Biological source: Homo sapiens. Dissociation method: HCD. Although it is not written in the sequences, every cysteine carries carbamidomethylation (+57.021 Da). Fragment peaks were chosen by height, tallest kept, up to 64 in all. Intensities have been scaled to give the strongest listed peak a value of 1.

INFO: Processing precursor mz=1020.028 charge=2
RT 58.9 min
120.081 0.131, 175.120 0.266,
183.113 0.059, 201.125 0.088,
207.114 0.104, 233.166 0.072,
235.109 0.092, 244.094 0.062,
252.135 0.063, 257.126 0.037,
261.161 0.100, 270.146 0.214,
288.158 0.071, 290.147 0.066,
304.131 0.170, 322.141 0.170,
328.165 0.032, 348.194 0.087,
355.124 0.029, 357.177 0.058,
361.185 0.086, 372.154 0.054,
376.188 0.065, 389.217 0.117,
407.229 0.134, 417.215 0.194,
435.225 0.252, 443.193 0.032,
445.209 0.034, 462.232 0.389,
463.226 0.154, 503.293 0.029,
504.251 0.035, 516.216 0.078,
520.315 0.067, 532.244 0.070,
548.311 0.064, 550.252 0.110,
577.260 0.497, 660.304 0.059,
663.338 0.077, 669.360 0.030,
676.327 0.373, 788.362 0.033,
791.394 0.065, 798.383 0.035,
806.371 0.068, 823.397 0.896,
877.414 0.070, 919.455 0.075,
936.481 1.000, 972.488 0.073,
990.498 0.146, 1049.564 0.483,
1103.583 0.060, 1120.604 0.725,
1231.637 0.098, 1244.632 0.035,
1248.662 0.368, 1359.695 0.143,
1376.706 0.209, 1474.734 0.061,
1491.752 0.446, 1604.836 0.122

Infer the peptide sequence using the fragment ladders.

The precursor, m/z 1020.028 with charge state 2+, has neutral mass 2038.041 Da.

The y-ion series, read from the C-terminus, with a start of 19.018 (water plus a proton):
y1 175.120: +156.102 = R
y2 290.147: +115.027 = D
y3 361.185: +71.038 = A
y4 462.232: +101.047 = T
y5 577.260: +115.028 = D
y6 676.327: +99.067 = V
y7 823.397: +147.070 = F
y8 936.481: +113.084 = L/I
y9 1049.564: +113.083 = L/I
y10 1120.604: +71.040 = A
y11 1248.662: +128.058 = Q
y13 1491.752: +243.090 = possibly D + Q, or E + N, or G + W
y14 1604.836: +113.084 = L/I
Subtract the last y ion from the whole peptide (MH+): 434.21 = a gap, left open

Reading from the N-terminal end, the b series starts at a proton (1.007):
b2 201.125: +200.118 = possibly L/I + S, or T + V
b3 288.158: +87.033 = S
b4 435.225: +147.067 = F
b5 548.311: +113.086 = L/I
b6 663.338: +115.027 = D
b7 791.394: +128.056 = Q
b8 919.455: +128.061 = Q
b9 990.498: +71.043 = A
b10 1103.583: +113.085 = L/I

Partial sequence: [200.118 Da]SFLDQQALLFVDTADR. L is written for L/I.

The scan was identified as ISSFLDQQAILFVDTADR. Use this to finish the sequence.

200.118: IS, 200.116 by calculation
The peptide's calculated mass is 2038.037 Da.

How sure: high
Fragment matches:
120.081,Imm-F
175.120,y1
183.113,b2-18
201.125,b2
207.114,int SF-28
233.166,int FL-28
235.109,int SF
244.094,int DQ
257.126,int QQ
261.161,int FL
270.146,b3-18
288.158,b3
290.147,y2
304.131,int SSF-18
322.141,int SSF
328.165,int QQA
348.194,int SFL
357.177,int LDQ
361.185,y3
372.154,int DQQ
376.188,int FLD
407.229,a4
417.215,b4-18
435.225,b4
443.193,int DQQA
445.209,y4-17
462.232,y4
504.251,int FLDQ
520.315,a5
548.311,b5
577.260,y5
663.338,b6
676.327,y6
791.394,b7
806.371,y7-17
823.397,y7
919.455,b8
936.481,y8
972.488,b9-18
990.498,b9
1049.564,y9
1103.583,b10
1120.604,y10
1231.637,y11-17
1248.662,y11
1359.695,y12-17
1474.734,y13-17
1491.752,y13
1604.836,y14